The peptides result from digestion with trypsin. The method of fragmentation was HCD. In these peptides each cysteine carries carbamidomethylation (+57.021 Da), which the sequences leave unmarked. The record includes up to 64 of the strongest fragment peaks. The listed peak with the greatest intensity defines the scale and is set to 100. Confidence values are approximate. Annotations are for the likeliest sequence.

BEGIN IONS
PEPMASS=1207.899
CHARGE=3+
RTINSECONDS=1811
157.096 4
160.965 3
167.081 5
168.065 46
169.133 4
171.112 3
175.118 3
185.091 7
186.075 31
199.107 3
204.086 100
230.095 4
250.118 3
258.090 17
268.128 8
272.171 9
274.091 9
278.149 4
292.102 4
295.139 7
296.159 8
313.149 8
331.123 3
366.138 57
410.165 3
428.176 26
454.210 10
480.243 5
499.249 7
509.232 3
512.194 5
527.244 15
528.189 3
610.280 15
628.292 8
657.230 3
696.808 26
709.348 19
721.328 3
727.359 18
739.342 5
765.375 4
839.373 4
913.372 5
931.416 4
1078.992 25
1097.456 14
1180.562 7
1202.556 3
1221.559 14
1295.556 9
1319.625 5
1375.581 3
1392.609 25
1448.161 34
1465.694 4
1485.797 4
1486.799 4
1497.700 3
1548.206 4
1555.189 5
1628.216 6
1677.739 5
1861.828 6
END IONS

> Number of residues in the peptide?
34 residues long.

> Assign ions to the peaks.
mz,ion
1448.16,y(27)^2
428.18,b(4)
696.81,y(12)^2
1392.61,y(12)
1078.99,y(20)^2
709.35,b(7)-H2O
727.36,b(7)
258.09,int. PC
610.28,b(6)-H2O
527.24,b(5)
1097.46,y(9)
1221.56,y(23)^2
454.21,int. VPCP
272.17,y(2)
1295.56,y(11)
628.29,b(6)
296.16,int. TPP
313.15,b(3)
499.25,a(5)
295.14,b(3)-H2O
1180.56,b(11)
185.09,b(2)
1861.83,y(17)
167.08,b(2)-H2O
913.37,y(7)
1677.74,y(15)
480.24,int. PSTPP
1319.63,y(25)^2
230.10,int. PC-CO
931.42,y(17)^2
157.10,a(2)
839.37,y(15)^2
1465.69,b(14)
1548.21,y(29)^2
278.15,int. TPP-H2O
509.23,b(5)-H2O
199.11,int. TP
1497.70,y(28)^2
331.12,int. SQD
171.11,int. TP-CO
175.12,y(1)
410.17,b(4)-H2O
1375.58,y(12)-NH3

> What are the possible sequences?
PSQDVTVPCPVPSTPPTPSPSTPPTPSPSCCHPR
Probability correct: 0.99